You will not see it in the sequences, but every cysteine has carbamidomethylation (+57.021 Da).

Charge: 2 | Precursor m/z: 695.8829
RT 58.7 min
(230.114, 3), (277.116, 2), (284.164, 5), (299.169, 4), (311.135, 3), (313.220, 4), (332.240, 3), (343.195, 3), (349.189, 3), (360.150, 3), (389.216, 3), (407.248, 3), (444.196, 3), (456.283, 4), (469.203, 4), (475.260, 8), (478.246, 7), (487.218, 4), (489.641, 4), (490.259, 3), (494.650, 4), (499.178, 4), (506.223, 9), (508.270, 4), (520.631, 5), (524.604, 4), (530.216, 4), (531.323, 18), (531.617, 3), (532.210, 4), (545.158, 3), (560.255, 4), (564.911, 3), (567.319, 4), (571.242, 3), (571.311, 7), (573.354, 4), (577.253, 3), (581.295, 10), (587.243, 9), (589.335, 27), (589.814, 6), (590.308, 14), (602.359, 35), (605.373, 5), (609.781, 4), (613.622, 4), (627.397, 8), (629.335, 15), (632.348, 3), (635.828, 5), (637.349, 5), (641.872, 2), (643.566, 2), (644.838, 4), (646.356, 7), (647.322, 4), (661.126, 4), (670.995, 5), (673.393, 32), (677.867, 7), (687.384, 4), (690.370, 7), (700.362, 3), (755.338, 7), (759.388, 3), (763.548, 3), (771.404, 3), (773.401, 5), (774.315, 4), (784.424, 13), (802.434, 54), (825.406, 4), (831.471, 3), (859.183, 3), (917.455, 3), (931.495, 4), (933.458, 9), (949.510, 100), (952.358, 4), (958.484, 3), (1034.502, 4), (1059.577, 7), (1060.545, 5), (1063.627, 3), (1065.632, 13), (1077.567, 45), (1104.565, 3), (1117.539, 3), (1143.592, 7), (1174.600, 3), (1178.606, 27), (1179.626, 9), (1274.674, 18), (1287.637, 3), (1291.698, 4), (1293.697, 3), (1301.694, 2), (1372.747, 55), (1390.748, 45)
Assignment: VLTQFEAAGLVSR
Confidence in the match: secure, 99%
Chemical formula: C62H103N17O19; Mass error: -7.4 ppm; Matched intensity: 52%; Observed mass: 1389.751 Da; Order not shown by the fragments: L10-R13
Peak identities:
m/z 230.114: int TQ
m/z 277.116: int FE
m/z 343.195: int LTQ
m/z 475.260: y9(2+)
m/z 506.223: int TQFE
m/z 531.323: y5
m/z 581.295: y11-NH3(2+)
m/z 589.335: b5
m/z 589.814: y11(2+)
m/z 602.359: y6
m/z 637.349: y12-H2O(2+)
m/z 646.356: y12(2+)
m/z 673.393: y7
m/z 687.384: p-NH3(2+)
m/z 700.362: b6-H2O
m/z 771.404: b7-H2O
m/z 784.424: y8-H2O
m/z 802.434: y8
m/z 917.455: b9
m/z 931.495: y9-H2O
m/z 949.510: y9
m/z 1059.577: y10-H2O
m/z 1060.545: y10-NH3
m/z 1077.567: y10
m/z 1178.606: y11
m/z 1274.674: y12-NH3
m/z 1291.698: y12

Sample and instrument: Proteins were subjected to digestion with trypsin. Acquired on timsTOF Pro.